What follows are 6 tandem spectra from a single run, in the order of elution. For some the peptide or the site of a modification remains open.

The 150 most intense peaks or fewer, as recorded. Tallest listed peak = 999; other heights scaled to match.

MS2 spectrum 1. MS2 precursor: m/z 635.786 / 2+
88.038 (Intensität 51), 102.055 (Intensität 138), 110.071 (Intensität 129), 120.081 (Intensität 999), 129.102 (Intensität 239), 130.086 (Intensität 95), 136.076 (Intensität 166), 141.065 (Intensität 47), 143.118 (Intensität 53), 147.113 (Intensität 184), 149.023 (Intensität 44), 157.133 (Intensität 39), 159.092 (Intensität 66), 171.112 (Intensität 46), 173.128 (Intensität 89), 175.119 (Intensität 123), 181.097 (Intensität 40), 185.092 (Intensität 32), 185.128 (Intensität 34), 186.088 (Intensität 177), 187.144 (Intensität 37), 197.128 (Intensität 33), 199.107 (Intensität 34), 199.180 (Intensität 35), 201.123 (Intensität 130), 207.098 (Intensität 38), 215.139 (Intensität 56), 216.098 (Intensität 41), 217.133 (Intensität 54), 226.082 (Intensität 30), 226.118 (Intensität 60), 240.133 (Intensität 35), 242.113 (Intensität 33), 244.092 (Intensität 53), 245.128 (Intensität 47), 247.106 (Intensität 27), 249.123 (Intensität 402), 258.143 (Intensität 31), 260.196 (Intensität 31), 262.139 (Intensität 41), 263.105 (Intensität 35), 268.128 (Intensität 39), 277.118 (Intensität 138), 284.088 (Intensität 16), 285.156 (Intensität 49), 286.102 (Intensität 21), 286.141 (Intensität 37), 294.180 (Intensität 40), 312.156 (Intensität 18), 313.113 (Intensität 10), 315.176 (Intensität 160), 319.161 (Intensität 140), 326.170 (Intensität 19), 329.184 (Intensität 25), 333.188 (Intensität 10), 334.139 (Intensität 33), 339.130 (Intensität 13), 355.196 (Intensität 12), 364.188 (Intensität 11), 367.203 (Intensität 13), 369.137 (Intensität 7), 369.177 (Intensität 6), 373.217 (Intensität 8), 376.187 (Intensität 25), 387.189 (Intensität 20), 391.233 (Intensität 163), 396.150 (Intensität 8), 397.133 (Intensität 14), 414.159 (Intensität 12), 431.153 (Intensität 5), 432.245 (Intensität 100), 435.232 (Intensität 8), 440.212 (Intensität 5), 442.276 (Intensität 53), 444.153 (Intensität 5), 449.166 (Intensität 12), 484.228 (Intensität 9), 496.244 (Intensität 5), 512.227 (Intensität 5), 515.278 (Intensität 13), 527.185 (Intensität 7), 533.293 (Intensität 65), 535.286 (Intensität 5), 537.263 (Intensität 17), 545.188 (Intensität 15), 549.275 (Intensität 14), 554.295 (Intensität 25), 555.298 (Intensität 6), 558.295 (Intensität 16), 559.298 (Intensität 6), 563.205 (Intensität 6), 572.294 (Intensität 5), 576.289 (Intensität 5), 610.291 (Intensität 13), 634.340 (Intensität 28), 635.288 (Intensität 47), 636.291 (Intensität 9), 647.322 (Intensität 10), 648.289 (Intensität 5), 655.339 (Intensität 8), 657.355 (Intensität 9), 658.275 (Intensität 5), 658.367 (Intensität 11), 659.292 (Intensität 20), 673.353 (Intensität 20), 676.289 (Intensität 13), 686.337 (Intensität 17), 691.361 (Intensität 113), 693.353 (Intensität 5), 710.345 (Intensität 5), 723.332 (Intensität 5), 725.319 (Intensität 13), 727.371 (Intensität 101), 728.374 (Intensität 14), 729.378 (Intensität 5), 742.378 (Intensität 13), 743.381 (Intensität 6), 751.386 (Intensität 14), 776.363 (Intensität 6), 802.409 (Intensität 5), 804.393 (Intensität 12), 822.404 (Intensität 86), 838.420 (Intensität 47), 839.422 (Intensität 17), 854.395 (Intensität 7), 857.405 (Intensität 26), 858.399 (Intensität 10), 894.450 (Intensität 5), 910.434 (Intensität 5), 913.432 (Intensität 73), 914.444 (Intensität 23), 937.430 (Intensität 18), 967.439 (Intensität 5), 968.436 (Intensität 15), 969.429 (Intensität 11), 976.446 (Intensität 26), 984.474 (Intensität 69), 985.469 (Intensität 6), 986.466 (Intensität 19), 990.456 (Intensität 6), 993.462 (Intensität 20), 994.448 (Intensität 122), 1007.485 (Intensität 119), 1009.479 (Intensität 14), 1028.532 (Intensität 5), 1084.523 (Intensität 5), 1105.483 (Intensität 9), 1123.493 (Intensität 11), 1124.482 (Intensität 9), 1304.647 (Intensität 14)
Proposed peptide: FEGN(deam)MGTTLGDK (0.99)
Mods: deamidation on N4 | Theoretical neutral mass: 1269.5547 Da | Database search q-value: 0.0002
Explained peaks:
88.038	imm D
102.055	imm E
120.081	imm F
129.102	y1-18
130.086	y1-17
143.118	internal LG-28
147.113	y1
171.112	internal LG
187.144	internal TL-28
197.128	internal TL-18
215.139	internal TL
249.123	a2
262.139	y2
277.118	b2
286.141	internal LGD
319.161	y3
334.139	b3
387.189	internal TLGD
431.153	b4-18
432.245	y4
449.166	b4
515.278	y5-18
533.293	y5
673.353	y7-18
691.361	y7
804.393	y8-18
822.404	y8
937.430	y9
976.446	y10-18
994.448	y10
1105.483	y11-18
1123.493	y11

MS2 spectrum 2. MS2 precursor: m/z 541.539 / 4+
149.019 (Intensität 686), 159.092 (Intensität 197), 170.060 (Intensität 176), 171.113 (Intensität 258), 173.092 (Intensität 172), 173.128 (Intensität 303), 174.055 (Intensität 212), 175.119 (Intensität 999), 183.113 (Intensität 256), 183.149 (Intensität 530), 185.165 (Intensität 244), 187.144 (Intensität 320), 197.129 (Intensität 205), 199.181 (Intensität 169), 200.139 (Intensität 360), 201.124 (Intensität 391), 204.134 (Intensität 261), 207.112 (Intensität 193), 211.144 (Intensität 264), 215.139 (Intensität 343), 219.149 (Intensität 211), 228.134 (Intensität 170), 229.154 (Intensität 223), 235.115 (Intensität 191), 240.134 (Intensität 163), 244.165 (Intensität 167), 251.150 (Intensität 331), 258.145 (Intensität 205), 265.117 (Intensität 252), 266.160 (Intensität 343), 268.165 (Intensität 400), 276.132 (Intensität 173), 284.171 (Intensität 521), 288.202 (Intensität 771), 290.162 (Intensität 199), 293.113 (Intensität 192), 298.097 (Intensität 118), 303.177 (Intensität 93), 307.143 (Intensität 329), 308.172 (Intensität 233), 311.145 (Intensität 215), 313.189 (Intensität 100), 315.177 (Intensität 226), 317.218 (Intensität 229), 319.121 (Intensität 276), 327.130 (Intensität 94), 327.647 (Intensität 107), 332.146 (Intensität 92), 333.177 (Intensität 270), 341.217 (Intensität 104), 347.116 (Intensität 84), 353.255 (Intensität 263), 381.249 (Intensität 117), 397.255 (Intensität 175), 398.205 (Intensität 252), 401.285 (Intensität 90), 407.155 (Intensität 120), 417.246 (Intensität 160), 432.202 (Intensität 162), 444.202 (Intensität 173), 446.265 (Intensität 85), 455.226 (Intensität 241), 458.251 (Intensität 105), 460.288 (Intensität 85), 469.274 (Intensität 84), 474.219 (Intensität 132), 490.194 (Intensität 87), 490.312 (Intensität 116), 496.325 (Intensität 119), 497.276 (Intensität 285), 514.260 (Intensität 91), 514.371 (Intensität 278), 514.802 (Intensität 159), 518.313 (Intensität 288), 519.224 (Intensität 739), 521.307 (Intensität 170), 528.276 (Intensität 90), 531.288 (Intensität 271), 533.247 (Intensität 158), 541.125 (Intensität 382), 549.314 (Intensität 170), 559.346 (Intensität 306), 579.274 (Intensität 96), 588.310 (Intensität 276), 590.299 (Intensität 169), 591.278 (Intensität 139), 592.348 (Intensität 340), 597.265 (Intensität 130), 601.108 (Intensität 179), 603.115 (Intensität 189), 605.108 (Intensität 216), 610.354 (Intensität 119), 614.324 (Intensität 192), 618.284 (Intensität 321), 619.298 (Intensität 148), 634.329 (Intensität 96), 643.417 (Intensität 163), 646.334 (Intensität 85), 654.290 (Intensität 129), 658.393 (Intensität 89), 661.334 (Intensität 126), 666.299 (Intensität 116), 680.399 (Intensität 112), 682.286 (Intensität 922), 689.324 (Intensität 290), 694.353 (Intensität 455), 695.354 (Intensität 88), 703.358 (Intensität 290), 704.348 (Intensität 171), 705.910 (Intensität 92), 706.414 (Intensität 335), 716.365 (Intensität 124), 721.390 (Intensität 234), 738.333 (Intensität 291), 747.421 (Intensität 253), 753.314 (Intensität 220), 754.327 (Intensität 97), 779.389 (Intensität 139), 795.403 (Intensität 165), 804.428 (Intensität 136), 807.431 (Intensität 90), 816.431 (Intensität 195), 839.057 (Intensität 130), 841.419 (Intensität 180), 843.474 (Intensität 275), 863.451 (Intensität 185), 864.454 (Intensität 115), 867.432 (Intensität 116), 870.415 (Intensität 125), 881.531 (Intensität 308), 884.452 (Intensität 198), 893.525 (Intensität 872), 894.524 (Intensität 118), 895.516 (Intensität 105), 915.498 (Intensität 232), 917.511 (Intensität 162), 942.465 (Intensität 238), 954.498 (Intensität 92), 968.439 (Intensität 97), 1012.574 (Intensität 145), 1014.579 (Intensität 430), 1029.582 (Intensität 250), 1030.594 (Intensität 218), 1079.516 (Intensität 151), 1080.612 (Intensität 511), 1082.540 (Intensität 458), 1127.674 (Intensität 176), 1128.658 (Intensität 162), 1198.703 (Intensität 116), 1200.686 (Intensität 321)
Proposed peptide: KM(ox)N(deam)GAYAPIGIHPSNVVIHK (0.80)
Explained peaks:
266.160	y7(3+)
276.132	b2
284.171	y2
397.255	y3
455.226	b5-64
496.325	y4
519.224	b5
618.284	b6-64
654.290	a6
682.286	b6
689.324	b7-64
705.910	y13(2+)
753.314	b7
893.525	y8
894.524	y8 isotope
1012.574	y9-18
1200.686	y11

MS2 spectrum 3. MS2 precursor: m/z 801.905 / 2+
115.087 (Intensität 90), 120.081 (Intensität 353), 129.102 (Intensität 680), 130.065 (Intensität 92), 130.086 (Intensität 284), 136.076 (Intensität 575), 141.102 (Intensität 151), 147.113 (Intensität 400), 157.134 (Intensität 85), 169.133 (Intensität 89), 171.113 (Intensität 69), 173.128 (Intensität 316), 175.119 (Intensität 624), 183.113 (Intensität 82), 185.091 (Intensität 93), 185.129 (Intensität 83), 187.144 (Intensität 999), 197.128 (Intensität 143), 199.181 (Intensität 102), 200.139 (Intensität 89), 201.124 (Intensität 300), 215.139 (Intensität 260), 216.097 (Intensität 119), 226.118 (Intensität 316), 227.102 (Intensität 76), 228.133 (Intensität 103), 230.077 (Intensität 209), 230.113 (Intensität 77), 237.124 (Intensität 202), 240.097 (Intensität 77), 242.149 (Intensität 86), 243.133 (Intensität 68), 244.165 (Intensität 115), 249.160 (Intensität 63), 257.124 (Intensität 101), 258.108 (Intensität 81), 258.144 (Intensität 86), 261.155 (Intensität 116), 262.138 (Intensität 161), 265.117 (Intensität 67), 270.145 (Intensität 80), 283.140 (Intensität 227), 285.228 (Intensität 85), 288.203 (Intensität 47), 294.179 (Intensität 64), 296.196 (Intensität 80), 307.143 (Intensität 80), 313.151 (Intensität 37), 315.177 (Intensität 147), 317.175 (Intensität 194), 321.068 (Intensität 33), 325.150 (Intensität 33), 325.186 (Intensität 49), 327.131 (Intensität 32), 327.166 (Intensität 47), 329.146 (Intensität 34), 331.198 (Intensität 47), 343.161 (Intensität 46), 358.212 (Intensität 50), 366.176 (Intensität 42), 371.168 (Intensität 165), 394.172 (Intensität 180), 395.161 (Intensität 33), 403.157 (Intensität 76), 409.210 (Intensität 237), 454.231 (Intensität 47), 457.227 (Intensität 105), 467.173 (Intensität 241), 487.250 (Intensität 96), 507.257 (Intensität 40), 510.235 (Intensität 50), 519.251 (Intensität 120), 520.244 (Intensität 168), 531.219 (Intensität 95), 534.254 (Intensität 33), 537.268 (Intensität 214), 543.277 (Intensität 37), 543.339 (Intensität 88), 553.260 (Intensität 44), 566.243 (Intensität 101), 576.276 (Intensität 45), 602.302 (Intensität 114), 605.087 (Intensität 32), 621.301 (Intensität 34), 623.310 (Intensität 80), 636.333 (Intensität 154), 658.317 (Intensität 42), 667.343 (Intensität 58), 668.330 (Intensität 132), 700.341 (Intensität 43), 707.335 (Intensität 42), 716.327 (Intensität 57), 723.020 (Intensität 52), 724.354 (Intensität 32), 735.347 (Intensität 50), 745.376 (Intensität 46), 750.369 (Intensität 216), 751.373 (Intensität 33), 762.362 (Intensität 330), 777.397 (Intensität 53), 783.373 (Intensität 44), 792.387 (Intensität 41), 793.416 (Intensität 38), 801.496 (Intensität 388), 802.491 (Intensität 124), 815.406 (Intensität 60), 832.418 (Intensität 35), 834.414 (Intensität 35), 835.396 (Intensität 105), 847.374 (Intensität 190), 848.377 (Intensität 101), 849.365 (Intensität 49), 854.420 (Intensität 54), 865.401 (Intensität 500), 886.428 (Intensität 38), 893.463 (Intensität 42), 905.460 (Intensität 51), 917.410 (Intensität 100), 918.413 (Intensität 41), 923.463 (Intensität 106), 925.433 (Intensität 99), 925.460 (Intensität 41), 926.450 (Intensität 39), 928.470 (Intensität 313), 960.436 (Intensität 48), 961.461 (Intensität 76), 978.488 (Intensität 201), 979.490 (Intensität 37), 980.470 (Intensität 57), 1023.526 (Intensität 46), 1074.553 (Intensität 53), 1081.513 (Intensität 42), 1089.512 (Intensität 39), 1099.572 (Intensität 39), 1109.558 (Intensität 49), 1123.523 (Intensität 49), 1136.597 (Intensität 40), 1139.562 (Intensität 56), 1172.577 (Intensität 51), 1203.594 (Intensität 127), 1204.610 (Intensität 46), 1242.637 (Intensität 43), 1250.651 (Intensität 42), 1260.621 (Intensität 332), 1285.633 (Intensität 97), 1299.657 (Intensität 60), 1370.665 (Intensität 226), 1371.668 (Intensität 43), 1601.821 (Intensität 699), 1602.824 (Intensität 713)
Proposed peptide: TIQGPQIDNVQFDK (0.99)
Mods: none | Theoretical neutral mass: 1601.8049 Da | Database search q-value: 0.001 | Peptide ends: one end was not made by the enzyme
Explained peaks:
120.081	imm F
129.102	y1-18
130.086	y1-17
147.113	y1
187.144	a2
197.128	b2-18
215.139	b2
262.138	y2
283.140	internal QGP
325.186	b3-18
329.146	internal DNV
343.161	internal IDN
409.210	y3
454.231	internal PQID
519.251	y4-18
520.244	y4-17
537.268	y4
602.302	y10(2+)
636.333	y5
667.343	internal PQIDNV
750.369	y6
751.373	y6 isotope
865.401	y7
961.461	y8-17
978.488	y8
979.490	y8 isotope
1089.512	y9-17
1203.594	y10
1260.621	y11
1370.665	y12-18
1371.668	y12-18 isotope

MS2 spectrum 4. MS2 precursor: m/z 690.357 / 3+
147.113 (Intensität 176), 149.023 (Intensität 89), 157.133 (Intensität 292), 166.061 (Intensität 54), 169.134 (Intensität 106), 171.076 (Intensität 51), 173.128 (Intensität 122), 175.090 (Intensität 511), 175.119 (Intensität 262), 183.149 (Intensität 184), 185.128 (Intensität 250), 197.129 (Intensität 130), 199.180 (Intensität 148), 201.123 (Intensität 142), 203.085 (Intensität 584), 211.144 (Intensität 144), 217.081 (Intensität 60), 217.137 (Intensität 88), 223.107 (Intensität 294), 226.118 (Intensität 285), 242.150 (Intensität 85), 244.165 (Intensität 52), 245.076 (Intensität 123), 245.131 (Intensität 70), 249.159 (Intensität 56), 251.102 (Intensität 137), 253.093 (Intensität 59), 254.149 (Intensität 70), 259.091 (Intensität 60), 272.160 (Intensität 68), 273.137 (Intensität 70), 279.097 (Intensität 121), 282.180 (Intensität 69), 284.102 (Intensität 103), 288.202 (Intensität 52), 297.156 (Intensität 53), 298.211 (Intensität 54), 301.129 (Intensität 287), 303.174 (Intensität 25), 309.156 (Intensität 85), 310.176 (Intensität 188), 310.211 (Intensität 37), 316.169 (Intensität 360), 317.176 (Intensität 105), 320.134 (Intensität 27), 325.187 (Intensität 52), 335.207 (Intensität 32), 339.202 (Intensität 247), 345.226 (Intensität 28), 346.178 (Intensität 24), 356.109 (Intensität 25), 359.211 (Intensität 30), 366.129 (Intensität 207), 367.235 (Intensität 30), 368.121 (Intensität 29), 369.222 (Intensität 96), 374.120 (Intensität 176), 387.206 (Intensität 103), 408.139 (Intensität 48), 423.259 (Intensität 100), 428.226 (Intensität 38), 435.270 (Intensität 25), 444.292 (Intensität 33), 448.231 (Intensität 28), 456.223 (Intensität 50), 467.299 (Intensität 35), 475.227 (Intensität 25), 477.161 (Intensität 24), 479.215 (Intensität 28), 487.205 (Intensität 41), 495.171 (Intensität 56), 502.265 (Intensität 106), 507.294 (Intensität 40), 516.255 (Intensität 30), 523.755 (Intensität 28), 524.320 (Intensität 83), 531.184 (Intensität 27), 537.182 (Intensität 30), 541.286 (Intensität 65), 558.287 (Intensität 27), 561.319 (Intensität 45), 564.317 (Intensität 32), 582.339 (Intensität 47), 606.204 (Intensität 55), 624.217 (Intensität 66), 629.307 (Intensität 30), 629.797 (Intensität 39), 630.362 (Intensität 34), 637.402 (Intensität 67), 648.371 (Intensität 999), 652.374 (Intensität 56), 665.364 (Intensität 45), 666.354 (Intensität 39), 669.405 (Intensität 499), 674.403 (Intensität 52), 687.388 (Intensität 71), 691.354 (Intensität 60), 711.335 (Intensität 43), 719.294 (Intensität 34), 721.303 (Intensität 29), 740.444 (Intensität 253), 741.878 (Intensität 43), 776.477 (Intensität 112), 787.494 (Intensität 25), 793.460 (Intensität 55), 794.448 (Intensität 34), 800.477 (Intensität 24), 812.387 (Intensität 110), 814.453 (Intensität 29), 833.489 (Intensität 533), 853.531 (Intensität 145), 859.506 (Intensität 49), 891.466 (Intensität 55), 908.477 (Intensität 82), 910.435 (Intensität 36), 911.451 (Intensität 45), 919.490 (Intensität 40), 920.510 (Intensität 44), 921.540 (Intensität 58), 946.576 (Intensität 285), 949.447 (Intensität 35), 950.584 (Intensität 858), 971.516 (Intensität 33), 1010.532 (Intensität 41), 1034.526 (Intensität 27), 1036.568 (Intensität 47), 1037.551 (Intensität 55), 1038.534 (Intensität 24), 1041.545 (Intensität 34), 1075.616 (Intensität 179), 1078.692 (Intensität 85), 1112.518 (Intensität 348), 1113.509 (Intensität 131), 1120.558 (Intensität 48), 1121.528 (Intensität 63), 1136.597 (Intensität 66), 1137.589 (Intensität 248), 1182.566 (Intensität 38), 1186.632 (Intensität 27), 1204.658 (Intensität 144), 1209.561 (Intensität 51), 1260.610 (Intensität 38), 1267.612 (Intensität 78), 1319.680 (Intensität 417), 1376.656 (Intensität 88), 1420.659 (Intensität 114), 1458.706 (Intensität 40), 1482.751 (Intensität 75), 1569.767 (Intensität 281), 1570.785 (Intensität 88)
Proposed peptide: AMLAISYDEELGKPQLYK (0.99)
Mods: none | Theoretical neutral mass: 2068.0551 Da | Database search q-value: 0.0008 | Peptide ends: one end was not made by the enzyme
Explained peaks:
147.113	y1
175.090	a2
203.085	b2
254.149	internal AIS-18
272.160	internal AIS
298.211	internal LAI
310.176	y2
316.169	b3
339.202	internal PQL
356.109	internal DEE-18
359.211	a4
366.129	internal SYD
374.120	internal DEE
387.206	b4
408.139	internal YDE
423.259	y3
467.299	internal KPQL
479.215	internal ISYD
487.205	internal DEEL
495.171	internal SYDE
502.265	internal PQLY
537.182	internal YDEE
648.371	y5
741.878	y12(2+)
833.489	y7
946.576	y8
1075.616	y9
1204.658	y10
1319.680	y11
1482.751	y12
1569.767	y13

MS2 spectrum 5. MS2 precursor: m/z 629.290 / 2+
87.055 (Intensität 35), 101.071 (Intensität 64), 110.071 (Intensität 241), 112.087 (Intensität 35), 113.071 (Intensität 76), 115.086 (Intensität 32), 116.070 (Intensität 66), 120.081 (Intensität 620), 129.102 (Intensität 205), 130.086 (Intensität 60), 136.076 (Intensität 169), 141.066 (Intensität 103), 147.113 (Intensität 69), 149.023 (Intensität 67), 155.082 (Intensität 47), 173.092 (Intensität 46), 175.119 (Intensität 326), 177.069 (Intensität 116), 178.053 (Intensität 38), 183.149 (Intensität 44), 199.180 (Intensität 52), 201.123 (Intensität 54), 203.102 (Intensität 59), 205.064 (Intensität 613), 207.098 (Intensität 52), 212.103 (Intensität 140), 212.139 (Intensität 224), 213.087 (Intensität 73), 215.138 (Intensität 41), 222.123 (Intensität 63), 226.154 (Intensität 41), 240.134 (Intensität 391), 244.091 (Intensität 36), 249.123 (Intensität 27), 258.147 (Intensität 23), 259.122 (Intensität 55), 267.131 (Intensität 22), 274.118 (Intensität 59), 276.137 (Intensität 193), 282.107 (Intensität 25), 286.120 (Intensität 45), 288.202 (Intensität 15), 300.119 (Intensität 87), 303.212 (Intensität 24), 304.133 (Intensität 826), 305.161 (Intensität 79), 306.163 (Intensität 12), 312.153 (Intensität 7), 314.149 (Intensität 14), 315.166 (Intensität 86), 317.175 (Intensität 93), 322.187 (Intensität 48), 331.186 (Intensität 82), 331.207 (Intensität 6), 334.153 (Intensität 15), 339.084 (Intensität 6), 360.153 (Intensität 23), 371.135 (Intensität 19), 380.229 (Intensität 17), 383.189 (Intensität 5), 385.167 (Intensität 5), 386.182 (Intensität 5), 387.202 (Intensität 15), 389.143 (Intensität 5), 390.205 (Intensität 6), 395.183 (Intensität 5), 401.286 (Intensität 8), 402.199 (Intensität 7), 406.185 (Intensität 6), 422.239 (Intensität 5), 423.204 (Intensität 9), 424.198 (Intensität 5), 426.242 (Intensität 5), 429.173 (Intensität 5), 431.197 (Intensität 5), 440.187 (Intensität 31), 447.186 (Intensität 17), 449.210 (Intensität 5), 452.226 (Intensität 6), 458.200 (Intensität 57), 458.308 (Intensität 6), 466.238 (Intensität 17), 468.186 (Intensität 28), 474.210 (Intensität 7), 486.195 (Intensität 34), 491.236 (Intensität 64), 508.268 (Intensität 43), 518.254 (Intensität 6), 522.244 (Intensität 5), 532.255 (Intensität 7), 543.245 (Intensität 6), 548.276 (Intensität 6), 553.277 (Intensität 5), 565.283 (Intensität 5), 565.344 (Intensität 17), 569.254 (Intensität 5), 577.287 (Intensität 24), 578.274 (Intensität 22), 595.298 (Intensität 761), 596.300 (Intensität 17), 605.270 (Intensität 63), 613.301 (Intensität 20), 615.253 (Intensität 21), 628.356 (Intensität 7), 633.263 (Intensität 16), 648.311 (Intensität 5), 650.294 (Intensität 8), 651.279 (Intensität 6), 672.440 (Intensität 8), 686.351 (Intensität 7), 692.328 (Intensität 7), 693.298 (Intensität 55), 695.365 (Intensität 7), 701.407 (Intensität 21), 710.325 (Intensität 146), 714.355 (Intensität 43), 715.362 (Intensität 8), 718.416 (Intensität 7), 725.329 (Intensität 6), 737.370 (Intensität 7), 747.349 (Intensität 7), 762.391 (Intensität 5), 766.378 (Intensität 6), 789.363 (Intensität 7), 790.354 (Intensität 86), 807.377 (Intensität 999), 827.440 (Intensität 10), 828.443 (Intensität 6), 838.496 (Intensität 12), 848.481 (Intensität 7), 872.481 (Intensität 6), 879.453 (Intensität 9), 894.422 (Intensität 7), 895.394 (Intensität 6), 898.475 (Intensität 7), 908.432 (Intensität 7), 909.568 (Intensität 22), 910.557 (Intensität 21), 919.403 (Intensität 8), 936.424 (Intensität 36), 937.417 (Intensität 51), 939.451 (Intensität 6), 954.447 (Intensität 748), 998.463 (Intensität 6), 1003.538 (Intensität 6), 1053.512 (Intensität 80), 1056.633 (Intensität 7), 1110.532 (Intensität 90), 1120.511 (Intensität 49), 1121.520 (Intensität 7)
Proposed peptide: M(ox)GVFPDSWFR (0.99)
Mods: oxidation on M1 | Theoretical neutral mass: 1256.5648 Da | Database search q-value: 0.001
Explained peaks:
112.087	imm R-17
120.081	imm F
141.066	b2-64
175.119	y1
177.069	a2
205.064	b2
213.087	internal PD
240.134	b3-64
274.118	internal SW
276.137	a3
282.107	internal PDS-18
286.120	b3-18
300.119	internal PDS
304.133	b3
305.161	y2-17
306.163	y2-17 isotope
322.187	y2
334.153	internal WF
360.153	internal FPD
371.135	internal DSW-18
387.202	b4-64
389.143	internal DSW
395.183	y6-18(2+)
447.186	internal FPDS
486.195	internal PDSW
491.236	y3-17
508.268	y3
518.254	y8-18(2+)
577.287	y4-18
578.274	y4-17
595.298	y4
596.300	y4 isotope
633.263	internal PDSWF
693.298	y5-17
710.325	y5
789.363	y6-18
790.354	y6-17
807.377	y6
937.417	y7-17
954.447	y7
1053.512	y8
1110.532	y9

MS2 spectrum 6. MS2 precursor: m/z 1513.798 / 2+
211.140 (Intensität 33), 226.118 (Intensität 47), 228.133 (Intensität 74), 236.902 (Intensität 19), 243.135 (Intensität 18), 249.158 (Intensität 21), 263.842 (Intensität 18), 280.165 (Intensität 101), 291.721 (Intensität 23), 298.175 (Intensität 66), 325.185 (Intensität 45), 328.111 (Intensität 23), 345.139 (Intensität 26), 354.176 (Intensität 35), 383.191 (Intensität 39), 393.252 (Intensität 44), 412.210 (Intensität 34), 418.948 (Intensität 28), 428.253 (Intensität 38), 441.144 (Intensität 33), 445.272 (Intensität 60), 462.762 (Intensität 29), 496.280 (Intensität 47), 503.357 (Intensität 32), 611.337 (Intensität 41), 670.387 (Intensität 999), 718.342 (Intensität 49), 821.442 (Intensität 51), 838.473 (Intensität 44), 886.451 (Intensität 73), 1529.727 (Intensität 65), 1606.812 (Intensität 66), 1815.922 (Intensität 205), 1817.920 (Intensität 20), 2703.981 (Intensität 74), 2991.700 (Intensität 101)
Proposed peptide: INPLSLAELC(cam)VPISEQYVITDPQQGIK as its M+1 isotope (0.90)
Mods: carbamidomethylation on C10 | Theoretical neutral mass: 3024.5842 Da | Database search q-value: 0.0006
Explained peaks:
211.140	internal PL
226.118	internal PQ
228.133	b2
280.165	internal PLS-18
298.175	internal PLS
325.185	b3
345.139	internal SEQ
354.176	internal PQQ
428.253	y4-17
445.272	y4
611.337	internal PLSLAE
670.387	y6
821.442	b8-17
838.473	b8
886.451	y8
1815.922	y16

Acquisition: The sample is from Schistosoma mansoni. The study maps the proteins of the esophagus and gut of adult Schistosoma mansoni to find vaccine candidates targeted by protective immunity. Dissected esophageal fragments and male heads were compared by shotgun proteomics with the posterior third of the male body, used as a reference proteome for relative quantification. Adult worms perfused from mice at 45 days, fixed in RNAlater, microdissected; sonicated, RapiGest denaturation, reduction/alkylation, trypsin digestion; nano-LC-MS/MS DDA on Q Exactive HF, Orbitrap Fusion (CID/HCD) or Q Exactive (geLC). Proteins were cut into peptides with trypsin.